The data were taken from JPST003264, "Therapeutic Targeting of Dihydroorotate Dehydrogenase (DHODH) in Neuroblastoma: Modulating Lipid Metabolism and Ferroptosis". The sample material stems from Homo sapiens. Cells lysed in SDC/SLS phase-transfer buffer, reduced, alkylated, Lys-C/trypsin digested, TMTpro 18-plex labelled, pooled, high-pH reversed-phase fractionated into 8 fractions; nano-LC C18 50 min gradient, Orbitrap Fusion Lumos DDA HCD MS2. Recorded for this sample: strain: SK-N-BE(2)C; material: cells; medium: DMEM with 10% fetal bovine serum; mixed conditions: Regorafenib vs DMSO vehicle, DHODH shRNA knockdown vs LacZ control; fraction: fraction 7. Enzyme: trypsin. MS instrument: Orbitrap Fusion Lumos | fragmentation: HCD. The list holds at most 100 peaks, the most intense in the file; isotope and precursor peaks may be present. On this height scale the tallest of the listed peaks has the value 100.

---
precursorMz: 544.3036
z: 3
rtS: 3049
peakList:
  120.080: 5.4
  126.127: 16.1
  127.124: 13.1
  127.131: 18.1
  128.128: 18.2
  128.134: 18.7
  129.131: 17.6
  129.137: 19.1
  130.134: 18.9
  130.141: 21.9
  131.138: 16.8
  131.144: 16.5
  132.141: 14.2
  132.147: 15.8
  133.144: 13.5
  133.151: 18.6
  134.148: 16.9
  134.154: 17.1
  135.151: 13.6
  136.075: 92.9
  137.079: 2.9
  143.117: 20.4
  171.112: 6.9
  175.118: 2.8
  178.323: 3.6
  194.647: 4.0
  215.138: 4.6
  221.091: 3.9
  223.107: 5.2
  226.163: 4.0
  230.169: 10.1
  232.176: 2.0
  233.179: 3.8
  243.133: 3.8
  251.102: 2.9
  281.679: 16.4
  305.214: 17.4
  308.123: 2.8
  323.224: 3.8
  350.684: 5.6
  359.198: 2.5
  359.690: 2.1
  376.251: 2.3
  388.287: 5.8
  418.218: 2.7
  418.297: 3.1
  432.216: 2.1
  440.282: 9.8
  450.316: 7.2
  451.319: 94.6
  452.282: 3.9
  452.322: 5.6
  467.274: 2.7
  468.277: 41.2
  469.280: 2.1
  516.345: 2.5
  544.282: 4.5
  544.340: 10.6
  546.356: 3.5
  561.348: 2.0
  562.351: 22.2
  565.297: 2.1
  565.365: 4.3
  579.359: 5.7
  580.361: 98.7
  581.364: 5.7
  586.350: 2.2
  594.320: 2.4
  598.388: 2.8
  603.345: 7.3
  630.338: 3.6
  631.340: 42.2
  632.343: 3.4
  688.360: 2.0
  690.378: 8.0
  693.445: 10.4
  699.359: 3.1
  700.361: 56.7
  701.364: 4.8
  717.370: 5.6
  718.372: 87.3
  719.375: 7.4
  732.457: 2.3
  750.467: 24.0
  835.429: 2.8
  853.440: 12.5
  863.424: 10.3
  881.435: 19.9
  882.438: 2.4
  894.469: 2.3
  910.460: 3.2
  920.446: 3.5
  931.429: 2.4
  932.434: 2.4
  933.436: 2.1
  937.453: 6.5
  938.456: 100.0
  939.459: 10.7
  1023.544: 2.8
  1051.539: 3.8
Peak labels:
ion	m/z
y1 +K(tmtpro)	451.319
y1 2+	226.163
y2 +E	580.361
y3 +L	693.445
y4 +G	750.467
b1 +(tmtpro)-Y	468.277
b2 +Y	631.340
b3 +S	718.372
b4 +Y	881.435
b5 +G	938.456
b6 +L	1051.539
y2-H2O	562.351
y2-H2O 2+	281.679
y4-H2O	732.457
b3-H2O	700.361
b4-H2O	863.424
b5-H2O	920.446
a1	440.282
a2	603.345
a3	690.378
a4	853.440
a5	910.460
a6	1023.544
GL-CO internal	143.117
GL internal	171.112
LE-CO internal	215.138
YG internal	221.091
YS-CO internal	223.107
LE internal	243.133
YS internal	251.102
SYG internal	308.123
immonium Y	136.075
intact tag	305.214
reporter ion	126.127
reporter ion	127.124
reporter ion	127.131
reporter ion	128.128
reporter ion	128.134
reporter ion	129.131
reporter ion	129.137
reporter ion	130.134
reporter ion	130.141
reporter ion	131.138
reporter ion	131.144
reporter ion	132.141
reporter ion	132.147
reporter ion	133.144
reporter ion	133.151
reporter ion	134.148
reporter ion	134.154
reporter ion	135.151
immonium Y isotope	137.079
y1 isotope	452.322
b1 isotope	469.280
y2 isotope	581.364
b2 isotope	632.343
b3-H2O isotope	701.364
b3 isotope	719.375
b4 isotope	882.438
b5 isotope	939.459
Putative peptide: (tmtpro)-YYSYGLEK(tmtpro) (99%)
Mods: a TMTpro tag on the N-terminus and a TMTpro tag on K8
Formula: C65[13C]14H117N11[15N]4O21
Explained intensity: 89%
Backbone bonds with an ion: 7 of 7
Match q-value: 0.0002
From protein: La-related protein 1 (LARP1, Q6PKG0)
Observed mass: 1629.889 Da
Residues the ladder does not order: none